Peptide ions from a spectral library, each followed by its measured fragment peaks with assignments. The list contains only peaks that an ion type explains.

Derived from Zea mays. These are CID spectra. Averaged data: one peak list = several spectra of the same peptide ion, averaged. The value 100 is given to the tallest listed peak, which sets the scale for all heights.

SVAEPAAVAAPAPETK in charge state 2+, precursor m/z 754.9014
1122.600/100% (y12); 561.803/82% (y12 2+); 784.409/81% (y8); 642.336/79% (y6); 713.372/50% (y7); 883.475/48% (y9); 387.180/38% (b4); 626.309/30% (b7); 954.512/28% (y10); 474.247/27% (y4)
258.139/25% (b3); 725.371/20% (b8); 359.186/17% (y3-H2O); 1025.550/16% (y11); 867.445/13% (b10); 796.407/12% (b9); 555.268/11% (b6); 608.294/9% (b7-H2O); 1322.675/8% (y14); 1251.640/7% (y13)
849.434/6% (b10-H2O)
P(correct): 99%